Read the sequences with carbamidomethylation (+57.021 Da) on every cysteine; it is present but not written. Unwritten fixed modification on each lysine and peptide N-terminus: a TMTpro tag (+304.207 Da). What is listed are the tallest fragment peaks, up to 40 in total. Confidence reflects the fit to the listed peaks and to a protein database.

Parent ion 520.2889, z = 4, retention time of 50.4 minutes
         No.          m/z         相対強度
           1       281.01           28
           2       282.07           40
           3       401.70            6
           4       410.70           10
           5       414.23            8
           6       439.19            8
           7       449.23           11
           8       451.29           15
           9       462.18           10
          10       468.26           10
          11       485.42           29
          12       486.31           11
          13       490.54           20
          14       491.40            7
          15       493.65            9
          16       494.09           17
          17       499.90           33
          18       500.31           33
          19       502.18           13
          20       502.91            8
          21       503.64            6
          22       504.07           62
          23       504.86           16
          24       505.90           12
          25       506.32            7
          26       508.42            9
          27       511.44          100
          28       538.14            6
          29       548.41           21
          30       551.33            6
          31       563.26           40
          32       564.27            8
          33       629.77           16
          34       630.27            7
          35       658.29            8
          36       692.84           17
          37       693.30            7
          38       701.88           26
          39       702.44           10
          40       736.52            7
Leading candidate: KVTGTYGSLNCNR
Match confidence: 0.99
Next best: none
Backbone bonds with an ion: 5 of 12 | Stretches of unproven order: K1-T5, G7-S8, C11-R13
Ions assigned: 282.07 [y4²⁺]; 401.70 [y7-H2O²⁺]; 410.70 [y7²⁺]; 449.23 [y3]; 548.41 [b5²⁺]; 563.26 [y4]; 564.27 [y4 M+1]; 629.77 [b6²⁺]; 658.29 [y5-H2O or b7²⁺]; 701.88 [b8²⁺]

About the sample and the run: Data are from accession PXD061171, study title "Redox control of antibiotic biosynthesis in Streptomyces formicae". Sampled organism(s): Streptomyces formicae. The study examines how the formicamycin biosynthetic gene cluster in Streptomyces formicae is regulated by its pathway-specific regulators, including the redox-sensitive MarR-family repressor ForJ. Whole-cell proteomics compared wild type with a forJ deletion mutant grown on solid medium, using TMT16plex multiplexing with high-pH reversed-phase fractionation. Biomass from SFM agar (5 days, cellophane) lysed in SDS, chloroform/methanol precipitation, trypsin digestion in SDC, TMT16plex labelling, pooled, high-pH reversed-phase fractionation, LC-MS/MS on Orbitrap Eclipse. Experimental condition: material: whole-cell biomass; medium: SFM agar; time: 5 days growth. Digestion of the proteins employed trypsin. Spectra from Orbitrap Eclipse, fragmentation method CID. MS2 resolution: low (0.5 m/z tolerance).